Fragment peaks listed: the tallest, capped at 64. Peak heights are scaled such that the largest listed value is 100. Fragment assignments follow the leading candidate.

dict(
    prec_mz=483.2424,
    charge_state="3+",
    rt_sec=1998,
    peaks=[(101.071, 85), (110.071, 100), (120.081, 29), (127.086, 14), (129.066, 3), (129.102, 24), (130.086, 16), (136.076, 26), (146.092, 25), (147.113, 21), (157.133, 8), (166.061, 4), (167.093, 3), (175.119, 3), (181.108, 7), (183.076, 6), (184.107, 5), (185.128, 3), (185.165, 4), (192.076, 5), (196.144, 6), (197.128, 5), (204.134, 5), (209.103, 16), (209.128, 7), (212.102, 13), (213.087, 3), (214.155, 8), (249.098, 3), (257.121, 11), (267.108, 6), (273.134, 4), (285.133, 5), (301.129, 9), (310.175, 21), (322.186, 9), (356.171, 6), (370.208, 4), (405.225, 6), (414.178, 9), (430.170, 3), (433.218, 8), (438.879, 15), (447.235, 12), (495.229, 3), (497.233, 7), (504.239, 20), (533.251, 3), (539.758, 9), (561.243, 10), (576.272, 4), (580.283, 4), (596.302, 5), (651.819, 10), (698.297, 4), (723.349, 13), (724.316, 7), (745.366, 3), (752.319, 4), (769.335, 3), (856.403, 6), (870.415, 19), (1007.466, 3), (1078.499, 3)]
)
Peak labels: 101.071 a(1) | 110.071 imm H | 120.081 imm F | 129.066 b(1) | 129.102 y(1)-H2O | 130.086 y(1)-NH3 | 136.076 imm Y | 147.113 y(1) | 157.133 internal IA-CO | 181.108 internal AH-CO | 185.128 internal IA | 209.103 internal AH | 249.098 internal EH-H2O | 257.121 b(2) | 267.108 internal EH | 273.134 internal HY-CO | 285.133 internal HF | 301.129 internal HY | 310.175 y(2) | 322.186 internal IAH | 356.171 internal AHF | 370.208 b(3) | 414.178 internal FEH | 430.170 internal EHY | 447.235 y(3) | 495.229 y(7)-H2O(2+) | 504.239 y(7)(2+) | 539.758 y(8)(2+) | 561.243 internal HFFE | 576.272 y(4) | 596.302 y(9)(2+) | 651.819 y(10)-NH3(2+) | 723.349 y(5) | 870.415 y(6) | 1007.466 y(7) | 1078.499 y(8)
Candidate: [Carbamidomethyl]-AQIAHFFEHYK
Confidence in the match: fairly high
Modified residues: carbamidomethylation on the N-terminus; Mass error: +0.6 ppm; Share of listed intensity explained: 74%; Bond coverage: 10 of 10; Protein match: Inorganic pyrophosphatase (ppa, P0A7B0); Taxon: Escherichia coli; Precursor neutral mass: 1446.705 Da

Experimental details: Sampled organism(s): Escherichia coli. Digestion enzyme: trypsin. Fragmentation was carried out by HCD, with Q Exactive as the instrument.